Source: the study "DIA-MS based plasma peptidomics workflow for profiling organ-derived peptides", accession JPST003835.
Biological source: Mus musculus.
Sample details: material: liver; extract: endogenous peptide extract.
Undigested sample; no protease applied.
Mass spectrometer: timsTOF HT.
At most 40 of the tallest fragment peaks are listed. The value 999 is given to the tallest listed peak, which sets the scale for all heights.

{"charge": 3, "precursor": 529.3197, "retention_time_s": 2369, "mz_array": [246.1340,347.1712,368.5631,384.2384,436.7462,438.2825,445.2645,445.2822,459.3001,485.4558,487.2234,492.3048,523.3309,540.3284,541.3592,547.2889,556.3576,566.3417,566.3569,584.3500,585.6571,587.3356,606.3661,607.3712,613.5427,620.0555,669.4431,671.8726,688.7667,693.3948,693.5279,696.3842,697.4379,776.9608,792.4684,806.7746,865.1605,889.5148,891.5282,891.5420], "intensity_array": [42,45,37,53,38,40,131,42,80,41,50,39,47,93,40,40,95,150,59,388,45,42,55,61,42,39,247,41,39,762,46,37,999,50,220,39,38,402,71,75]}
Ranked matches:
- NRLVTLPVSFAQLK, 0.99
Modified residues: none | Theoretical neutral mass: 1584.9352 Da | Intensity explained: 76% | Protein: Leucine-rich repeat-containing protein 59 (Lrrc59, Q922Q8) | Position in protein: 95-108 | Residues the ladder does not order: N1-L3, V4-T5, A11-K14
Ions assigned:
int(FAQ): 347.17
b3: 384.24
y8-NH3²⁺: 436.75
b8-H2O²⁺: 438.28
y8²⁺: 445.26
y4: 459.30
a5: 556.36
b5-H2O: 566.34
b5: 584.35
y5: 606.37
a6: 669.44
y6: 693.39
b6: 697.44
y7: 792.47
y8: 889.51